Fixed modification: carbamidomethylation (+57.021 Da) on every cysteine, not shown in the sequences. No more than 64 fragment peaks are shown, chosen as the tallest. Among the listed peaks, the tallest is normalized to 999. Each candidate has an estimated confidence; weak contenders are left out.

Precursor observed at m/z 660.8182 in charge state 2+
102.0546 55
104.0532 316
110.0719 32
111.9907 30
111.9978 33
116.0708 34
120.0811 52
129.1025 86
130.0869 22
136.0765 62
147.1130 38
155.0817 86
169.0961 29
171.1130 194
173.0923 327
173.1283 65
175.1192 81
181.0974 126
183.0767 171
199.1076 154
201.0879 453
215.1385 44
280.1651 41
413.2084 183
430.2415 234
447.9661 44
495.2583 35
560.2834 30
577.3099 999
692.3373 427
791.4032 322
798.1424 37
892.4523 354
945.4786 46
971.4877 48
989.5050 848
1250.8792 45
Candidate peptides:
- EAMPTVDFPASR (near certain, 99%)
Precursor mass error: +2.9 ppm | Intensity explained: 85% | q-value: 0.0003
Peaks accounted for: 175.1192 -> y1, 430.2415 -> y4, 577.3099 -> y5, 692.3373 -> y6, 791.4032 -> y7, 892.4523 -> y8, 989.5050 -> y9, 495.2583 -> y9(2+), 201.0879 -> b2, 560.2834 -> y5-NH3, 971.4877 -> y9-H2O, 183.0767 -> b2-H2O, 102.0546 -> a1, 173.0923 -> a2, 169.0961 -> int(PA), 171.1130 -> int(PT-CO), 181.0974 -> int(PT-H2O), 199.1076 -> int(PT), 104.0532 -> M immonium, 120.0811 -> F immonium

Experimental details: Conditions of this sample: organism: Treponema pedis; material: cell pellet. Cleavage enzyme: trypsin. Measured on Q Exactive.